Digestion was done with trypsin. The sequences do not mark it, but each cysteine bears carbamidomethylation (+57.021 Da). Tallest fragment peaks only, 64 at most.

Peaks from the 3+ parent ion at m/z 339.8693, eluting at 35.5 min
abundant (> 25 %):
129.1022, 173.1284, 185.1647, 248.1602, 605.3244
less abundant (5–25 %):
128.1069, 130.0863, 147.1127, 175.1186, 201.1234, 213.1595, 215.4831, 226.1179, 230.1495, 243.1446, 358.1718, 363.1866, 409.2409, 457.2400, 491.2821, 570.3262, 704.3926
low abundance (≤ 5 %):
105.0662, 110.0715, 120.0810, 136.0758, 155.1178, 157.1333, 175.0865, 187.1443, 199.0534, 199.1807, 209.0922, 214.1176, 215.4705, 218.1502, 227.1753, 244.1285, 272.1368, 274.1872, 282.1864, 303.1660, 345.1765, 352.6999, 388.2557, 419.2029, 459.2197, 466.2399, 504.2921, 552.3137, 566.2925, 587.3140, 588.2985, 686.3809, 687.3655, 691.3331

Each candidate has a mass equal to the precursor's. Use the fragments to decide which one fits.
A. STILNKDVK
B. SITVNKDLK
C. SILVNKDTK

SILVNKDTK, choice C. Ion matches (b and y): 1 for A, 3 for B and 10 for C.

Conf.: 99%
Fragment matches:
  129.1022 y1-H2O
  130.0863 y1-NH3
  147.1127 y1
  173.1284 a2
  185.1647 int(LV-CO)
  199.1807 int(IL-CO)
  201.1234 b2
  213.1595 int(LV)
  214.1176 int(VN)
  227.1753 int(IL)
  230.1495 y2-H2O
  243.1446 int(NK)
  244.1285 int(KD)
  248.1602 y2
  303.1660 y5++
  345.1765 y3-H2O
  352.6999 y6++
  358.1718 int(NKD)
  363.1866 y3
  409.2409 y7++
  457.2400 int(VNKD)
  459.2197 int(NKDT)
  491.2821 y4
  587.3140 y5-H2O
  588.2985 y5-NH3
  605.3244 y5
  686.3809 y6-H2O
  687.3655 y6-NH3
  704.3926 y6